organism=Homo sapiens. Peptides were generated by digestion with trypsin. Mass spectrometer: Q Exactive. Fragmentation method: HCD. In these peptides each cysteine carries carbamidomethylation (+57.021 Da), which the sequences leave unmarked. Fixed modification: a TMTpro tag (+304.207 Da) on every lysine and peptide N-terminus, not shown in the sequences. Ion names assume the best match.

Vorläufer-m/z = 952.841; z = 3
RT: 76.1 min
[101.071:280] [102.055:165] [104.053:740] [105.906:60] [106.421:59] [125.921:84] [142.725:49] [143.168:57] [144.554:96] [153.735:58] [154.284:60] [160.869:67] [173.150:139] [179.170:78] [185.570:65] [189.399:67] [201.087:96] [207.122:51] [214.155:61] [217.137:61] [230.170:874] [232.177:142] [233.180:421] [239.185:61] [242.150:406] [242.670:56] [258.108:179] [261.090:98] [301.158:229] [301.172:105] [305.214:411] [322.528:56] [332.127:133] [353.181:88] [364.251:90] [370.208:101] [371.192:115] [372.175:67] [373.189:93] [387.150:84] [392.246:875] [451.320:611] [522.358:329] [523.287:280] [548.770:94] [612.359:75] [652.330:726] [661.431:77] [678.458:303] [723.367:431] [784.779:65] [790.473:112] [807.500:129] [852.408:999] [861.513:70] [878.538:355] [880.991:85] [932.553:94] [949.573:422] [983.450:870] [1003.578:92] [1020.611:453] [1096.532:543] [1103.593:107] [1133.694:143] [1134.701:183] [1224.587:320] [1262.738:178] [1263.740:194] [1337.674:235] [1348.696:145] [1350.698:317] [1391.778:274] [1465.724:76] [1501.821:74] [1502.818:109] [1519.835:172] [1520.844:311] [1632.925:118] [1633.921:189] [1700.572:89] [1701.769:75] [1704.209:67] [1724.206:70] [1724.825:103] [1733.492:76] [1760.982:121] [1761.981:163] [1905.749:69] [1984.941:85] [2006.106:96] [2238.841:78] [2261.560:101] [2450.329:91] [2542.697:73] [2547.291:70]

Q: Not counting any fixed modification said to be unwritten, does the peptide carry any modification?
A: No, none.

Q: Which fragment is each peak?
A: 451.32 = y1+; 522.36 = y2+; 678.46 = y3+; 807.50 = y4+; 878.54 = y5+; 949.57 = y6+; 1020.61 = y7+; 1133.69 = y8+; 1262.74 = y9+; 1391.78 = y10+; 1519.84 = y11+; 1632.93 = y12+; 1760.98 = y13+; 880.99 = y13++; 392.25 = b1+; 523.29 = b2+; 652.33 = b3+; 723.37 = b4+; 852.41 = b5+; 983.45 = b6+; 1096.53 = b7+; 1224.59 = b8+; 1337.67 = b9+; 1465.72 = b10+; 661.43 = y3-NH3+; 790.47 = y4-NH3+; 861.51 = y5-NH3+; 932.55 = y6-NH3+; 1003.58 = y7-NH3+; 1501.82 = y11-H2O+; 1502.82 = y11-NH3+; 364.25 = a1+; 201.09 = int EA; 214.16 = int IQ-CO; 242.15 = int IQ; 258.11 = int QE; 261.09 = int ME; 332.13 = int MEA; 353.18 = int LQE-H2O; 370.21 = int QLQ; 371.19 = int LQE; 372.18 = int EEL; 373.19 = int MIQ; 387.15 = int QEE; 101.07 = imm(Q); 102.06 = imm(E); 104.05 = imm(M); 305.21 = intact tag; 1134.70 = y8+ 13C; 1263.74 = y9+ 13C; 1520.84 = y11+ 13C; 1633.92 = y12+ 13C; 1761.98 = y13+ 13C

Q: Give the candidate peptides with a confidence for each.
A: SMEAEMIQLQEELAAAERAK 0.99

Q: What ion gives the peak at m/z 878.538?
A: The identity of the m/z 878.538 peak is y5+: the last 5 residues (AERAK), charge 1+.